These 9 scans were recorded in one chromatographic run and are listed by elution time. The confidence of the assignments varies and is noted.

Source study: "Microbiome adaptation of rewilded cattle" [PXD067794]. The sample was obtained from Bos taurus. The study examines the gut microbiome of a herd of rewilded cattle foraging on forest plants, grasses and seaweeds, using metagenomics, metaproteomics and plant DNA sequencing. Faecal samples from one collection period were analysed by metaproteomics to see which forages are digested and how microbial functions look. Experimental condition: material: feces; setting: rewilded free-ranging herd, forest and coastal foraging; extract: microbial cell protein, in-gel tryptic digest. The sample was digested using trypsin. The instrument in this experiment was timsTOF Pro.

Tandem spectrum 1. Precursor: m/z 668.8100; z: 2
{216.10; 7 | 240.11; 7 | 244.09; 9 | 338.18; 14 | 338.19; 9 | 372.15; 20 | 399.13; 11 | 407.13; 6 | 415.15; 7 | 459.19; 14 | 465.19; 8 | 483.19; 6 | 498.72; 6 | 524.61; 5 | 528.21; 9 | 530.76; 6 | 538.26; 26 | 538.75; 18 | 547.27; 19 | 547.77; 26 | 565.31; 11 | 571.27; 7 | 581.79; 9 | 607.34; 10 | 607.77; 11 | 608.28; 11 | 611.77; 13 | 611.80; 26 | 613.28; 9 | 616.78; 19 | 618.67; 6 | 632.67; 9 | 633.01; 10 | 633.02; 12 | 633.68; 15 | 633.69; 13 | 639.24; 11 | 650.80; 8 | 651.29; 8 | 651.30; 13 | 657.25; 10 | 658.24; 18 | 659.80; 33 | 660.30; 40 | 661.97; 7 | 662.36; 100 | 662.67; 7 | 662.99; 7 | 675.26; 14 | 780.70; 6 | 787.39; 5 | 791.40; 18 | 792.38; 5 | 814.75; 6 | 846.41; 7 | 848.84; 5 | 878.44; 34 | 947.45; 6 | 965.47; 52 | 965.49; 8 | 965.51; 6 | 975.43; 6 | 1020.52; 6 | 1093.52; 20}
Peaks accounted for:
a2 216.10
b2 244.09
y2 338.18
b3 372.15
b4 459.19
b5-H2O 528.21
y9-H2O 2+ 538.26
y9-NH3 2+ 538.75
y9 2+ 547.27
y9 2+ M+1 547.77
y4 565.31
y10 2+ 611.80
b6-H2O 657.25
b6-NH3 658.24
parent-H2O 2+ 659.80
parent-NH3 2+ 660.30
y5 662.36
b6 675.26
y6 791.40
y7 878.44
y8-H2O 947.45
y8 965.47
y9 1093.52
Ranking:
1) NEQSSEPNIYR (99%)
Molecular formula: C55H85N17O22; Error: -0.0 ppm; Intensity explained: 61%; Cleavages seen: 8 of 10; Precursor neutral mass: 1335.605 Da

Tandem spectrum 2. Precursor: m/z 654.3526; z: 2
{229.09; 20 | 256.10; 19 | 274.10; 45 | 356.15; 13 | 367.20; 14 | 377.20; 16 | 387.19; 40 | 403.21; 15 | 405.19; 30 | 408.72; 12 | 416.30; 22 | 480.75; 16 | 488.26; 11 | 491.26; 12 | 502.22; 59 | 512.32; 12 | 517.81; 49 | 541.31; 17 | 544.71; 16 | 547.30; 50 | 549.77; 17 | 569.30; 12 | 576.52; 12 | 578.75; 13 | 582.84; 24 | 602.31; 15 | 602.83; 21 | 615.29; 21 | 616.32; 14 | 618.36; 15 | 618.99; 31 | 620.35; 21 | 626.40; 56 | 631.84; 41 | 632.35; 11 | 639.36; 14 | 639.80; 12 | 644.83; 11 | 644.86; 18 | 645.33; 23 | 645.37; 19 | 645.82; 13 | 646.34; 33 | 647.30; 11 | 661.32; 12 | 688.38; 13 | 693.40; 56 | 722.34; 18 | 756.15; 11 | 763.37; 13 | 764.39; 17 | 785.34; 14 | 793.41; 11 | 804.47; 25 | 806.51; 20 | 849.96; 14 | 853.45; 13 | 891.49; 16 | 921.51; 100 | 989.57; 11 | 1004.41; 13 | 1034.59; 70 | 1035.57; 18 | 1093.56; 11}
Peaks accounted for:
b2-H2O 256.10
b2 274.10
b3 387.19
y3 416.30
b4 502.22
int. YNIR 547.30
b5 615.29
y5 693.40
y7 921.51
y8 1034.59
Ranking:
1) (+57.02)-SEIDLYNIRK (40%)
Precursor neutral mass: 1306.691 Da

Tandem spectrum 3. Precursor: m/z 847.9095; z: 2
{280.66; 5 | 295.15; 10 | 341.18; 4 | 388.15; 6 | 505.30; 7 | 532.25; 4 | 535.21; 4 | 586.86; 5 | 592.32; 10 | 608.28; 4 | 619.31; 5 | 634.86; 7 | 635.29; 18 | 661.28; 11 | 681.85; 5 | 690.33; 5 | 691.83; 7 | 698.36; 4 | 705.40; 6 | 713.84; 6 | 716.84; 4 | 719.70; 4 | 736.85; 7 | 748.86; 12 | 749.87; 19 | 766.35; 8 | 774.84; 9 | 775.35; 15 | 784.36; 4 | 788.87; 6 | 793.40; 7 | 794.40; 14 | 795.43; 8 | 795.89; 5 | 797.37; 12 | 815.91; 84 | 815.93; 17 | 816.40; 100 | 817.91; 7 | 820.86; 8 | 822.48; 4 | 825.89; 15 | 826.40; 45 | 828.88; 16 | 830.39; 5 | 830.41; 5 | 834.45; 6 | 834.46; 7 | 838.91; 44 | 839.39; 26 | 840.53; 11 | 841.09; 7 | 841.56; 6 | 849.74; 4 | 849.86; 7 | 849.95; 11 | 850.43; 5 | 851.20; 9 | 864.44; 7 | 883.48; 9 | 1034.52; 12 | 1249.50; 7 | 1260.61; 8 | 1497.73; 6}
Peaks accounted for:
y5 592.32
b6 661.28
y6 705.40
y13 2+ 748.86
b14-NH3 2+ 766.35
y14-NH3 2+ 788.87
y14 2+ 797.37
y7 834.45
parent-H2O 2+ 838.91
parent-NH3 2+ 839.39
y9 1034.52
Ranking:
1) TPAQ(+0.98)FDAEELRAAM(+15.99)K (55%)
Precursor neutral mass: 1693.804 Da

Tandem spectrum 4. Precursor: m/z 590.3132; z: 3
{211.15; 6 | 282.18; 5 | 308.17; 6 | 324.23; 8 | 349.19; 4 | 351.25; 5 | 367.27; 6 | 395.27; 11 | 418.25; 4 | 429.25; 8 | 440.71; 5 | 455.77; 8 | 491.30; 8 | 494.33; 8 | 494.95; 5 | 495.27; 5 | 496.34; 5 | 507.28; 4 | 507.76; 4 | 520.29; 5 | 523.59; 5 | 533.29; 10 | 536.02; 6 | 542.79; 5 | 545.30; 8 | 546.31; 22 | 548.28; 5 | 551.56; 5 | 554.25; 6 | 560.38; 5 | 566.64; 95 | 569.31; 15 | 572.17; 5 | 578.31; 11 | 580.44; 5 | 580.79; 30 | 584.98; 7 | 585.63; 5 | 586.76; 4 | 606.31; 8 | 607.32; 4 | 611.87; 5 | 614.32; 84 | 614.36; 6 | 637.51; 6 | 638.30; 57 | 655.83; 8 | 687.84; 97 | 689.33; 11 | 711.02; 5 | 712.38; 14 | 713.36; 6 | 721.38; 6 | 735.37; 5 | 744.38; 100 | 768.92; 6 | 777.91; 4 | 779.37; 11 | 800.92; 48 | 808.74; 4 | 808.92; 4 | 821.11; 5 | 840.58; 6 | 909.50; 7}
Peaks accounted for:
int. PI 211.15
b3 282.18
int. PIL 324.23
a4 367.27
b4 395.27
b5 494.33
y15 3+ 566.64
b11-H2O 2+ 569.31
b11 2+ 578.31
y10 2+ 580.79
y11-CH4SO 2+ 606.31
y5 614.32
y11 2+ 638.30
y12-CH4SO 2+ 655.83
y12 2+ 687.84
y13-CH4SO 2+ 712.38
y13-H2O 2+ 735.37
y13 2+ 744.38
y14-CH4SO 2+ 768.92
y14 2+ 800.92
b9 909.50
Ranking:
1) APILVDGKDVM(+15.99)PEVNR (90%)
Molecular formula: C76H129N21O25S; Error: -0.6 ppm; Intensity explained: 71%; Cleavages seen: 8 of 15; Precursor neutral mass: 1767.918 Da

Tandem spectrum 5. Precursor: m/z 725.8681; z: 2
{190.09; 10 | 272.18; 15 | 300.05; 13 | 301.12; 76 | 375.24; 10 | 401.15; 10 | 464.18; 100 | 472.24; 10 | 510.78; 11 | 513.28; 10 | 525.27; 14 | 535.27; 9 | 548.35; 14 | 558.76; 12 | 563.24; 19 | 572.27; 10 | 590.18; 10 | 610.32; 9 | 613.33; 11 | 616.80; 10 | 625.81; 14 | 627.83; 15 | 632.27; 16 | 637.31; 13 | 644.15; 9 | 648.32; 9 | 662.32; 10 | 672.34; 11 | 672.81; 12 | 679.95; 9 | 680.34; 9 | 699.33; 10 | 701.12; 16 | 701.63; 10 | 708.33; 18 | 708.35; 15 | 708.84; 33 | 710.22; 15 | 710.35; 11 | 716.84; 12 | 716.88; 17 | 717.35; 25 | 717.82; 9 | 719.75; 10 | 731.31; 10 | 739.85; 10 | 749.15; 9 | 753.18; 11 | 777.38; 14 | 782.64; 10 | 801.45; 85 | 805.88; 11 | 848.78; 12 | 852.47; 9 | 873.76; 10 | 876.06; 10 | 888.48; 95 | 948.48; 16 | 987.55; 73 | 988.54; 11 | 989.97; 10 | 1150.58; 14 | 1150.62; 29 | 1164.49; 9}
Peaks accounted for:
b2 301.12
y3 375.24
b3 464.18
b4 563.24
b5-H2O 632.27
parent-NH3 2+ 717.35
y7 801.45
y8 888.48
y9 987.55
y10 1150.62
Ranking:
1) (+57.02)-DQYVSPETVTVR (35%)
Precursor neutral mass: 1449.722 Da

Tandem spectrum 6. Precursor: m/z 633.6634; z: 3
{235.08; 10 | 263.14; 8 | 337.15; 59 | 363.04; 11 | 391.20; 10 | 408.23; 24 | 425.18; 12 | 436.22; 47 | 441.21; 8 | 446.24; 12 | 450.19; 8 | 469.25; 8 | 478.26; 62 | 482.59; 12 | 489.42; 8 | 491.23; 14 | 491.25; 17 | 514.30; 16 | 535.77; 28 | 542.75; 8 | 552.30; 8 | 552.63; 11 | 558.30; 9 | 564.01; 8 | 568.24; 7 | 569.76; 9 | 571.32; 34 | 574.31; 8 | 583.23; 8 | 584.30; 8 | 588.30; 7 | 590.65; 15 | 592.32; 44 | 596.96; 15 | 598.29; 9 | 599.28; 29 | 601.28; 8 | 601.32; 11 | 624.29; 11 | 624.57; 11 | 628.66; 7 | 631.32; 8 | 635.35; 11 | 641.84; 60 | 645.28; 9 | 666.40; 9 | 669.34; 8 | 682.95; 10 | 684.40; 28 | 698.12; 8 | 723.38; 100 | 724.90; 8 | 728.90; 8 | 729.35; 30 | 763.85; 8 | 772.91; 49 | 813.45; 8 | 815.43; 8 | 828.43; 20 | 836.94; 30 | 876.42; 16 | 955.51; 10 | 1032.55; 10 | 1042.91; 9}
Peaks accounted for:
b3-H2O 337.15
b4-H2O 436.22
y8-H2O 2+ 469.25
y8 2+ 478.26
int. YVLD 491.25
y9 2+ 535.77
y14 3+ 558.30
y15 3+ 590.65
y10 2+ 592.32
b5-H2O 599.28
y11 2+ 641.84
y12 2+ 723.38
y13 2+ 772.91
y14-NH3 2+ 828.43
y14 2+ 836.94
y8 955.51
Ranking:
1) EPQVYVLDPPKEELS(+27.99)K (40%)
Precursor neutral mass: 1897.968 Da

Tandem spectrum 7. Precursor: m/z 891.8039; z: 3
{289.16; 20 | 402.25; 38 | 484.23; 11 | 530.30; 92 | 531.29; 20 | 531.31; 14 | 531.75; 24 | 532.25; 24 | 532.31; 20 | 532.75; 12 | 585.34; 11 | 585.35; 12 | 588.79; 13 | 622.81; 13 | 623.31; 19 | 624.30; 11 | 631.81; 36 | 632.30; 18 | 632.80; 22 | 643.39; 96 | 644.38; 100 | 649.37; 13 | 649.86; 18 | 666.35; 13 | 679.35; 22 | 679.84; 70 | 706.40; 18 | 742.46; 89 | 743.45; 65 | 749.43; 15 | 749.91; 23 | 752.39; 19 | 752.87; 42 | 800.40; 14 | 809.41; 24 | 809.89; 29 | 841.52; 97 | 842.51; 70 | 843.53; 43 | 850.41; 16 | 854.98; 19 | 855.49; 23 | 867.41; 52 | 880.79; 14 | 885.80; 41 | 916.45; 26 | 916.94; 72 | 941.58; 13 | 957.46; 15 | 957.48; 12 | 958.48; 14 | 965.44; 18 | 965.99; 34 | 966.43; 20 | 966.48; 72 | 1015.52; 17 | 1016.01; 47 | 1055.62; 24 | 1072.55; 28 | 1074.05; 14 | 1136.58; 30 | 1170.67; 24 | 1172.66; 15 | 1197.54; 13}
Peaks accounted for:
y2 289.16
y3 402.25
y4 530.30
b9 2+ 531.75
b9 2+ M+1 532.25
b11-H2O 2+ 622.81
b11-NH3 2+ 623.31
b11 2+ 631.81
y5 643.39
y11 2+ 649.86
b12-H2O 2+ 679.35
b12-NH3 2+ 679.84
y12 2+ 706.40
y6 742.46
y13 2+ 749.91
b13 2+ 752.39
b14 2+ 809.89
y7 841.52
b7 850.41
y15 2+ 854.98
y15 2+ M+1 855.49
b15 2+ 867.41
parent-H2O 3+ 885.80
b16 2+ 916.94
b17-H2O 2+ 957.48
b8 965.44
b17 2+ 966.48
b18 2+ 1016.01
y9 1055.62
b19 2+ 1072.55
b20 2+ 1136.58
Ranking:
1) RVFENGFDPLSLQN(+0.98)DVVVLQLNR (55%)
2) RVFENGFDPLSLQ(+0.98)NDVVVLQLNR (35%)
Precursor neutral mass: 2672.390 Da

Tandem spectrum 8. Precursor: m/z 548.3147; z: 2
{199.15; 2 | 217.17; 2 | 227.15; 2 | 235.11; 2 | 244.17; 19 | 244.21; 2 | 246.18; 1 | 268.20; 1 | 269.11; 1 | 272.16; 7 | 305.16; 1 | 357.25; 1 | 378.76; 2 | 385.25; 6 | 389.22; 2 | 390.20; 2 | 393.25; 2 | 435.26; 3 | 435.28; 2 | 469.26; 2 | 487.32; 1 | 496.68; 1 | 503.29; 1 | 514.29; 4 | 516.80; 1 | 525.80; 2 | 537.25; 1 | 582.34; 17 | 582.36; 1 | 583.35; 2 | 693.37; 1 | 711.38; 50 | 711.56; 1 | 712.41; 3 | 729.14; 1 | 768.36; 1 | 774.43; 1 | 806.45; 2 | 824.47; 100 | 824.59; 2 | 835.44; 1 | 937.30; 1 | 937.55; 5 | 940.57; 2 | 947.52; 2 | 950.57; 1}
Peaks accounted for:
a2 244.17
b2 272.16
y2-NH3 305.16
a3 357.25
b3 385.25
int. IEF 390.20
y3 435.28
int. LIEF 503.29
b4 514.29
y4 582.34
y5-H2O 693.37
y5 711.38
b6 774.43
y6-H2O 806.45
y6 824.47
y7 937.55
Ranking:
1) (+57.02)-TLIEFLFR (85%)
Molecular formula: C53H82N12O13; Error: +2.2 ppm; Intensity explained: 82%; Cleavages seen: 6 of 7; Precursor neutral mass: 1094.615 Da

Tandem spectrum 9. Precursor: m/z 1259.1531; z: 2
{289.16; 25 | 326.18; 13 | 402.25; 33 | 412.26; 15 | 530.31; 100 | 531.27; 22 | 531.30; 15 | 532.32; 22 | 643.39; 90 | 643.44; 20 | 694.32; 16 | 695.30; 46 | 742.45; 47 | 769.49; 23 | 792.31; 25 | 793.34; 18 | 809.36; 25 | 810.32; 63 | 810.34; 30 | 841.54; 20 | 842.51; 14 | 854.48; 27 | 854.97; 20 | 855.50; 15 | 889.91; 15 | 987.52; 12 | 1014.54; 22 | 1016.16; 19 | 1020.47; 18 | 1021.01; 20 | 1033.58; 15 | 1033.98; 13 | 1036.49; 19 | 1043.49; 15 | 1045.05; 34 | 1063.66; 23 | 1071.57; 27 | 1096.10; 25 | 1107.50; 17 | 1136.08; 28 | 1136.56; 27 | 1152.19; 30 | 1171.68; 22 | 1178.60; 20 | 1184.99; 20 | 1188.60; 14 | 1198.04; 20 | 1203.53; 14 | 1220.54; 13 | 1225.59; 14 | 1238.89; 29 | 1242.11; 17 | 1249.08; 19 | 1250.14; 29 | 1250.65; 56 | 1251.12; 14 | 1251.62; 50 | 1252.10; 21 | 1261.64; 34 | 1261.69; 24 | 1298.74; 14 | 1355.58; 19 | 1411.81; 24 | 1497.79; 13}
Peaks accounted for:
y2 289.16
y3 402.25
y4 530.31
y5 643.39
b6 695.30
y6 742.45
b7-H2O 792.31
b7 810.34
y7 841.54
y15 2+ 854.48
b9 1020.47
y19 2+ 1071.57
b10 1107.50
y20 2+ 1136.08
parent-H2O 2+ 1250.14
parent-NH3 2+ 1250.65
Ranking:
1) VFEN(+0.98)GFDPLSLQNDVVVLQLNR (55%)
2) VFENGFDPLSLQ(+0.98)NDVVVLQLNR (15%)
3) VFENGFDPLSLQN(+0.98)DVVVLQLNR (10%)
Precursor neutral mass: 2516.292 Da